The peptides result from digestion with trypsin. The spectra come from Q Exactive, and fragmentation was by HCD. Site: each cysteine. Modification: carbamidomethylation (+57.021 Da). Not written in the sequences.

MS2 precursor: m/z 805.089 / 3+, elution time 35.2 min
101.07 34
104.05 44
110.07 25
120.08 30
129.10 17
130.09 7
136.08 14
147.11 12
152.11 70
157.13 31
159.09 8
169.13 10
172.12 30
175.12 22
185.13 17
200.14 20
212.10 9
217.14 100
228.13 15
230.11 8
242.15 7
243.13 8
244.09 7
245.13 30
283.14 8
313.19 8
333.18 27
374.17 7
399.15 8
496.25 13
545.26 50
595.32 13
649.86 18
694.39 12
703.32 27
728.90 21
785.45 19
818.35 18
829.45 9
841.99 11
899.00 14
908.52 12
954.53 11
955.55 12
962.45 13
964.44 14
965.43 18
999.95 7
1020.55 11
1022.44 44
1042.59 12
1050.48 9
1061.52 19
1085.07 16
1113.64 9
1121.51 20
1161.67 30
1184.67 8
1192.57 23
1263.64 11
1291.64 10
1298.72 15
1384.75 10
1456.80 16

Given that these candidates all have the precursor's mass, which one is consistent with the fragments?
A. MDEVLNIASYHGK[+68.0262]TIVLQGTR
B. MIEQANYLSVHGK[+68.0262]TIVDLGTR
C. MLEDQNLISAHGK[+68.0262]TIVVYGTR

C, which is MLEDQNLISAHGK[+68.0262]TIVVYGTR.

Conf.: 99%
Explained peaks:
mz,ion
101.07,imm. Q
104.05,imm. M
110.07,imm. H
136.08,imm. Y
175.12,y1
200.14,int NL-CO
217.14,a2
228.13,int NL
243.13,int LE
244.09,int DQ
245.13,b2
374.17,b3
496.25,y4
595.32,y5
649.86,y11++
694.39,y6
728.90,y13++
785.45,y14++
841.99,y15++
899.00,y16++
908.52,y8
954.53,y17-NH3++
1020.55,y18++
1085.07,y19++
1161.67,y10
1298.72,y11
1456.80,y13